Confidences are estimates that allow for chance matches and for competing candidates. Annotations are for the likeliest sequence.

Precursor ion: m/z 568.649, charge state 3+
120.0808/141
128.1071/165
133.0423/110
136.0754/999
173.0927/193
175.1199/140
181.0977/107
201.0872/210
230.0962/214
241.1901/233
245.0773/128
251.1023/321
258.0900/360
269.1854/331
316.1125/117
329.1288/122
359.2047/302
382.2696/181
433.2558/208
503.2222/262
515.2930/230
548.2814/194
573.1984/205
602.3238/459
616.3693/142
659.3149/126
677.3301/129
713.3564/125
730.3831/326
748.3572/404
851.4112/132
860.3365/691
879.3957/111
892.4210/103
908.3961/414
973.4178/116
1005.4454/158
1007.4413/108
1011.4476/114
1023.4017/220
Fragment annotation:
175.1199,y1
359.2047,y3
515.2930,y5
602.3238,y6
730.3831,y7
269.1854,b2
382.2696,b3
616.3693,b5
713.3564,y7-NH3
128.1071,a1
241.1901,a2
136.0754,imm(Y)
Match: [Acetyl]-LLIYAASSLQSGVPSR [85%] or something else [15%]
Modifications: acetylation on the N-terminus
Matched intensity: 39%
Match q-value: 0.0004
Precursor neutral mass: 1702.925 Da
Residues whose order the peaks leave open: L1-L2, Y4-A5, A6-L9, G12-V13, P14-S15

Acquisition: Sample source (organism): Homo sapiens. The sample: material: wound fluid; clinical group: fingertip amputation wound; treatment: silicone finger cap. Proteins were cut into peptides with trypsin. Measured on Q Exactive HF.